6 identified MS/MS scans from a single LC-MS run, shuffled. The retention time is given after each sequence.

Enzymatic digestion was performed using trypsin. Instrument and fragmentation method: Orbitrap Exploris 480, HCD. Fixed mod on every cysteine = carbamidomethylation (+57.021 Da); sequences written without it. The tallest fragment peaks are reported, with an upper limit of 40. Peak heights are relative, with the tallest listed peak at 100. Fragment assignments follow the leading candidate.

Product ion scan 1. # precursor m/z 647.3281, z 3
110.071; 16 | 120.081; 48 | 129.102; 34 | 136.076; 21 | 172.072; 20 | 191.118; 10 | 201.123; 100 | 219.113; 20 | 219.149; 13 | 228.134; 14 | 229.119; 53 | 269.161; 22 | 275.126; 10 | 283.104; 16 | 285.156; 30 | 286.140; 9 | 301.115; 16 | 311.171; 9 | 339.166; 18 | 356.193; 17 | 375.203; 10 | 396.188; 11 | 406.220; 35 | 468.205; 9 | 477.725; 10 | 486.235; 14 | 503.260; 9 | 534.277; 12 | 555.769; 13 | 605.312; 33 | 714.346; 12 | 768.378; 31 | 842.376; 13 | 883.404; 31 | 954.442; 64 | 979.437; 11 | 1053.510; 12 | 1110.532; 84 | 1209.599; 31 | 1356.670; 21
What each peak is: H immonium (110.071) | F immonium (120.081) | Y immonium (136.076) | internal-GN (172.072) | internal-AF-CO (191.118) | a2 (201.123) | internal-AF (219.113) | internal-NL (228.134) | b2 (229.119) | y2 (269.161) | internal-HH (275.126) | internal-EGN-H2O (283.104) | internal-GNL (285.156) | b3 (286.140) | internal-EGN (301.115) | internal-GNLA (356.193) | internal-AFVG (375.203) | y3 (406.220) | y8++ (477.725) | y4 (534.277) | y10++ (555.769) | y5 (605.312) | y6 (768.378) | y7 (883.404) | y8 (954.442) | y9 (1053.510) | y10 (1110.532) | y11 (1209.599) | y12 (1356.670)
Peptide call: VEGNLAFVGVADYAQHHL (high)
Eluted at 66.5 min

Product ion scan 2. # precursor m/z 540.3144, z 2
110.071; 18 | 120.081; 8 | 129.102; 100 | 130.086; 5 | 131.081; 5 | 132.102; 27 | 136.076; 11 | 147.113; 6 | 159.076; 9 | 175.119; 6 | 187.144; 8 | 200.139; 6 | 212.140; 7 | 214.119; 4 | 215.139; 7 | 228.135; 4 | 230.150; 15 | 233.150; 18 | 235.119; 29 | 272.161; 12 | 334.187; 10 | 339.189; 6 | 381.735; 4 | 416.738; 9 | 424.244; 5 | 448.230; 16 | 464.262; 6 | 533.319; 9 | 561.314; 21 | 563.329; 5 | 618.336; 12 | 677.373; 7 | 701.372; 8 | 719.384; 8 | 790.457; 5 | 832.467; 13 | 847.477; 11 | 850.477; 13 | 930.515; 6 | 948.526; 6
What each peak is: H immonium (110.071) | internal-GT-CO (131.081) | y1 (132.102) | internal-GT (159.076) | internal-NI-CO (200.139) | b2-H2O (212.140) | internal-VN (214.119) | y2-H2O (215.139) | internal-NI (228.135) | b2 (230.150) | y2 (233.150) | internal-PH (235.119) | y3-H2O (272.161) | internal-PHV (334.187) | b6++ (339.189) | y8-H2O++ (416.738) | b8++ (424.244) | internal-PHVN (448.230) | b4 (464.262) | internal-PHVNI (561.314) | b5 (563.329) | internal-PHVNIG (618.336) | b6 (677.373) | b7 (790.457) | y8-H2O (832.467) | b8 (847.477) | y8 (850.477) | b9-H2O (930.515) | b9 (948.526)
Peptide call: TKPHVNIGTI (high)
Eluted at 47.6 min

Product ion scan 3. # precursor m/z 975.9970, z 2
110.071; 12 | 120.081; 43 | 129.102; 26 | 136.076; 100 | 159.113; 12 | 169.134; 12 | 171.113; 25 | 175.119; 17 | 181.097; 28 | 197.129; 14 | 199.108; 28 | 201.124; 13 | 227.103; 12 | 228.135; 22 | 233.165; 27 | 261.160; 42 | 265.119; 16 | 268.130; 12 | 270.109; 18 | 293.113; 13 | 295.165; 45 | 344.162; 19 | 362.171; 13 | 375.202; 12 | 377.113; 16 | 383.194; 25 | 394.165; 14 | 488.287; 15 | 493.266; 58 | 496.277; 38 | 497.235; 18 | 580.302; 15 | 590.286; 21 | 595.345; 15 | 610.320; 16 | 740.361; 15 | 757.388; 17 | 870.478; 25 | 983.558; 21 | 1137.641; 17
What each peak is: F immonium (120.081) | Y immonium (136.076) | internal-PT-CO (171.113) | internal-PT-H2O (181.097) | internal-PT (199.108) | internal-IN (228.135) | a2 (233.165) | b2 (261.160) | internal-TY (265.119) | internal-PGD (270.109) | y2 (295.165) | internal-PTY-H2O (344.162) | internal-PTY (362.171) | internal-FIN (375.202) | internal-CES (377.113) | internal-PGDI (383.194) | b4 (488.287) | y4 (493.266) | internal-PGDII (496.277) | y5 (580.302) | internal-PGDIIV (595.345) | b7-NH3 (740.361) | b7 (757.388) | b8 (870.478) | b9 (983.558)
Peptide call: IFINPGDIIVCESPTYL (high)
Eluted at 77.2 min

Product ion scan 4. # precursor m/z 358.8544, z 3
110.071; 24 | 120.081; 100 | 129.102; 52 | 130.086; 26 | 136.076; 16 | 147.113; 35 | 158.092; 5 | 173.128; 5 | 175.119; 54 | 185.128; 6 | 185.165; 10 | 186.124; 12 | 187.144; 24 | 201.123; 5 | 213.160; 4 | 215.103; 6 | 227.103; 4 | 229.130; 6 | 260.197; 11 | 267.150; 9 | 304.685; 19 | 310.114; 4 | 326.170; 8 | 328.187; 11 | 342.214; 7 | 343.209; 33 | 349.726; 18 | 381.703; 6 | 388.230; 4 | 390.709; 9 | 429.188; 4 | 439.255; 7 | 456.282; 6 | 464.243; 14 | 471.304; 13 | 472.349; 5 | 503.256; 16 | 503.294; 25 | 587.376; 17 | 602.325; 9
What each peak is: H immonium (110.071) | F immonium (120.081) | y1-NH3 (158.092) | y1 (175.119) | y2-NH3 (229.130) | a2 (267.150) | y5++ (304.685) | internal-GDH (310.114) | y3 (343.209) | y7-H2O++ (381.703) | y7++ (390.709) | y8++ (464.243) | y4 (471.304)
Peptide call: FFGDHKPAR (high)
Eluted at 36.0 min

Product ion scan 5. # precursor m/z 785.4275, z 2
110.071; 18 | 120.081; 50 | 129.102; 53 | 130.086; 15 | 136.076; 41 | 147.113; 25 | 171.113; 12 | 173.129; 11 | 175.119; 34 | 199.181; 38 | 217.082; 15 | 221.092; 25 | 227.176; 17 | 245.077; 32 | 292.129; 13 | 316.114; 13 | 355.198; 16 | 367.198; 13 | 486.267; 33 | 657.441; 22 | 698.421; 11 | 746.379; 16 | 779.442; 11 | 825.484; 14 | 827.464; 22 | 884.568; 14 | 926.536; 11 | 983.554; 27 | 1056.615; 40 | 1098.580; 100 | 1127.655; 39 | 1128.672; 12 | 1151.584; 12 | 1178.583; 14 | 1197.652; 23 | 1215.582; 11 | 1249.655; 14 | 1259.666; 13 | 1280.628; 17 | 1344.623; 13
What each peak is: b2 (171.113) | y1 (175.119) | b4-H2O (355.198) | y4 (486.267) | y6 (698.421) | y7 (827.464) | y8 (926.536) | y9 (983.554) | y10 (1098.580) | y11 (1197.652)
Peptide call: IGTTVN[Deamidated]GVEVLPVDR (high)
Eluted at 60.8 min

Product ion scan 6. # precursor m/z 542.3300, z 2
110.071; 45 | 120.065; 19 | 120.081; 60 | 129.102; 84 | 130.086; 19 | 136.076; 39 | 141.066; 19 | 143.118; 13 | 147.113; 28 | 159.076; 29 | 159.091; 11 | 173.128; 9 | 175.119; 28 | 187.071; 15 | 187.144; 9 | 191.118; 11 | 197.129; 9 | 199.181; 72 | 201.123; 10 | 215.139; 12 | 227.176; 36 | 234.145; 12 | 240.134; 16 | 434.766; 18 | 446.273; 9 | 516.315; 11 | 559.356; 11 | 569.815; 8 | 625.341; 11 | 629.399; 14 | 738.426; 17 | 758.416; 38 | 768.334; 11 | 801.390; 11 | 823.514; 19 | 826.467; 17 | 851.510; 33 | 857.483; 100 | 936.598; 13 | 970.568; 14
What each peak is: y1 (120.065) | a2 (199.181) | y2-H2O (215.139) | b2 (227.176) | y8 (758.416) | a9 (823.514) | b9 (851.510) | y9 (857.483) | y10 (970.568)
Peptide call: LLVGRPGSALT (high)
Eluted at 54.0 min